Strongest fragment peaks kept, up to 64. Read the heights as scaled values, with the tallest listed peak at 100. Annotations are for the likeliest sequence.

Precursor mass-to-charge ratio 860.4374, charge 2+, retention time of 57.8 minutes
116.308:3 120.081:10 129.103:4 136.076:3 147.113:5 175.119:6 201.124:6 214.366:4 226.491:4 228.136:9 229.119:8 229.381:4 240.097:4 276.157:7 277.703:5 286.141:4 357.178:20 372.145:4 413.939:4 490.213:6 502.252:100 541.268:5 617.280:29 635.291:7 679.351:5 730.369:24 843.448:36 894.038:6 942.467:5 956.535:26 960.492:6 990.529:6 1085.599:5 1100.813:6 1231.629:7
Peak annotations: 120.08 imm. F, 129.10 y1-H2O, 147.11 y1, 201.12 a2, 229.12 b2, 276.16 y2, 357.18 b3, 502.25 y4, 617.28 y5, 635.29 b5, 730.37 y6, 843.45 y7, 956.54 y8
Candidate peptides: {"VEQMFQILLDPEEK selected as M+1": "90%"}
Modifications: none
Chemical formula: C77H123N17O25S
Bond coverage: 10 of 13
Organism: Homo sapiens
Residues the ladder does not order: V1-E2, M4-F5, P11-E12

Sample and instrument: This sample is of Homo sapiens origin. Digest: trypsin. Note that fragmentation was by HCD.